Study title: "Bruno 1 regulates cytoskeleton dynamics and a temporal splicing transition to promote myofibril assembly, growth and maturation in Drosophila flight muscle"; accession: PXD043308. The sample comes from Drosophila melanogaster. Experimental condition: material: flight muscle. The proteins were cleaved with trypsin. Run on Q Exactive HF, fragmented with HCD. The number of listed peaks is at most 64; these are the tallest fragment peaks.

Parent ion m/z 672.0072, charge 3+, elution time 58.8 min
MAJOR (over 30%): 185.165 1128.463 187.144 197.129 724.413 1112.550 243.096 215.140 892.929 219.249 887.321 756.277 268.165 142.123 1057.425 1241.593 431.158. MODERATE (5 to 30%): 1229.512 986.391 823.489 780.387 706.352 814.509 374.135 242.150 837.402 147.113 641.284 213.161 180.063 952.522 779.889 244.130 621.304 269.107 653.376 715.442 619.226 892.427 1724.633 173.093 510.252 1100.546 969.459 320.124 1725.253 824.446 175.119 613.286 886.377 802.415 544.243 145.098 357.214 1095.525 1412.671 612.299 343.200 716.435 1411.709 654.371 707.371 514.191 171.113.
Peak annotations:
147.113,y1
185.165,a2
213.161,b2
320.124,int(DFG)
612.299,y10-H2O++
621.304,y10++
653.376,y5
706.352,y12++
724.413,y6
779.889,y13++
780.387,y13++ 13C
823.489,y7
837.402,y14++
892.427,y15-H2O++
892.929,y15-NH3++
952.522,y8
1095.525,y9-NH3
1112.550,y9
1241.593,y10
1411.709,y12
Match: LVQDFGLEC[+57.0215]EVAQH[+57.0215]LAK (70%)
Precursor neutral mass: 2013.000 Da